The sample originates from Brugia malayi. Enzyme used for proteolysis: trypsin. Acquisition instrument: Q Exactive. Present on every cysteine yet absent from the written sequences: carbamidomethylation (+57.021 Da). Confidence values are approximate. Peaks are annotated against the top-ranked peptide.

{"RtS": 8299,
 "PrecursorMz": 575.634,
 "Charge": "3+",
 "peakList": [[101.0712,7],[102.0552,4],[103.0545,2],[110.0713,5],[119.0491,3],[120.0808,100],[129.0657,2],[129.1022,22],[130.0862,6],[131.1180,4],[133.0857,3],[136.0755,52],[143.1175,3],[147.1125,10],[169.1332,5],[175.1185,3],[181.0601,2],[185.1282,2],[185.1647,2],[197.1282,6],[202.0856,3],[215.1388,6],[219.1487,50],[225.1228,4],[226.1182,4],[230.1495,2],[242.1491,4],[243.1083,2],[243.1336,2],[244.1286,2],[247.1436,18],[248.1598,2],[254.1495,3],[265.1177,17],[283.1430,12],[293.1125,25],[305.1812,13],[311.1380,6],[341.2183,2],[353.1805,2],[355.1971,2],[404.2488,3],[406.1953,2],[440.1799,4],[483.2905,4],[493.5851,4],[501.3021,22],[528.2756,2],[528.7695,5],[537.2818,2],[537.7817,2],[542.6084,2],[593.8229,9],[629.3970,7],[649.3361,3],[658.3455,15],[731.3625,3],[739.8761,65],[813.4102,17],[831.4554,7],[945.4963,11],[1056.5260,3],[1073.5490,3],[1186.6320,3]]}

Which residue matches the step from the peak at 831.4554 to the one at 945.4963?
A gap of 114.0409 fits asparagine (N), residue mass 114.0429.

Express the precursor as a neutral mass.
1723.880 Da [(m/z − 1.00728) × 3].

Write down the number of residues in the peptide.
Number of residues: 15.

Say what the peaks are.
101.0712 → Q immonium
102.0552 → E immonium
120.0808 → F immonium
129.1022 → y1-H2O
130.0862 → y1-NH3
136.0755 → Y immonium
147.1125 → y1
169.1332 → int(PV-CO)
197.1282 → int(PV)
215.1388 → int(EL-CO)
219.1487 → a2
225.1228 → int(EL-H2O)
230.1495 → y2-H2O
242.1491 → y5-H2O^2+
243.1083 → int(QN)
243.1336 → int(EL)
244.1286 → int(DK)
247.1436 → b2
248.1598 → y2
254.1495 → int(PVG)
265.1177 → int(YE-CO)
283.1430 → int(FY-CO)
293.1125 → int(YE)
305.1812 → y3
311.1380 → int(FY)
355.1971 → int(PVGT)
404.2488 → y4
406.1953 → int(YEL)
440.1799 → int(FYE)
483.2905 → y5-H2O
493.5851 → y13^3+
501.3021 → y5
528.2756 → y10-H2O^2+
528.7695 → y10-NH3^2+
537.2818 → y10^2+
537.7817 → y10^2+ isotope
542.6084 → y14^3+
593.8229 → y11^2+
629.3970 → y6
649.3361 → y12-H2O^2+
658.3455 → y12^2+
731.3625 → y13-NH3^2+
739.8761 → y13^2+
813.4102 → y14^2+
831.4554 → y8
945.4963 → y9
1056.5260 → y10-NH3
1073.5490 → y10
1186.6320 → y11

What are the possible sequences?
  VFYELQNSDKPVGTK [99%]